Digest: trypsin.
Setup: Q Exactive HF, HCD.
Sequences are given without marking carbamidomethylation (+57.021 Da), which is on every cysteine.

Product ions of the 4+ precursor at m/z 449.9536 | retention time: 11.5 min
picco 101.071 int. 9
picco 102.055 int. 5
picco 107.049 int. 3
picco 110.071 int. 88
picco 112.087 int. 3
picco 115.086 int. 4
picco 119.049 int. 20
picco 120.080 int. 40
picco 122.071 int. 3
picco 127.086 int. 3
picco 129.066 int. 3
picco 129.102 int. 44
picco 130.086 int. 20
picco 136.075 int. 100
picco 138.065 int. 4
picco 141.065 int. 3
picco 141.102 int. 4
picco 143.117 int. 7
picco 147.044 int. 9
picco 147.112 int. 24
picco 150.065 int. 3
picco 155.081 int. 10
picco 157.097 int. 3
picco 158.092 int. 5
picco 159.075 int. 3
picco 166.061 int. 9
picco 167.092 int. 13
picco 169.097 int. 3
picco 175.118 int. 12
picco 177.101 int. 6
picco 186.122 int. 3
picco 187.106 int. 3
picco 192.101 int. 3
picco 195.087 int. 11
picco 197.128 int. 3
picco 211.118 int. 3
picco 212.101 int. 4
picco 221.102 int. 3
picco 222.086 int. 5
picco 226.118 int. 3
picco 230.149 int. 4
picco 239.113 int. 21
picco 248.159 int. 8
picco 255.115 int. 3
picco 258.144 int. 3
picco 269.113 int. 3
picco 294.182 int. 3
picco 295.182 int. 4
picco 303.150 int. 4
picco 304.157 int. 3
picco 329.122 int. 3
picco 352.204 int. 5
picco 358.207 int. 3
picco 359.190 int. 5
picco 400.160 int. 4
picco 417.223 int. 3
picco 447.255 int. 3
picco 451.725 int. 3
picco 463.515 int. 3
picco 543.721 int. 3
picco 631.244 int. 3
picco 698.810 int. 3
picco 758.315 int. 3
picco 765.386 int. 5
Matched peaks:
y(1) 147.112
y(2) 248.159
y(4) 447.255
y(7) 765.386
y(8)(2+) 451.725
y(1)-H2O 129.102
y(1)-NH3 130.086
y(2)-H2O 230.149
y(3)-H2O 358.207
y(3)-NH3 359.190
int(HG-CO) 167.092
int(HG) 195.087
int(TH-CO) 211.118
int(TH-H2O) 221.102
int(TH) 239.113
int(HFD) 400.160
imm. Q 101.071
imm. H 110.071
imm. F 120.080
imm. Y 136.075
Leading candidate: YTHFDSGSHGFNAQTK (confidence 90%)
Calculated monoisotopic mass: 1795.7914 Da | Error: -3.4 ppm | Explained intensity: 68% | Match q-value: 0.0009 | Measured neutral mass: 1795.785 Da | Residues the ladder does not order: Y1-S8, G10-N12, A13-Q14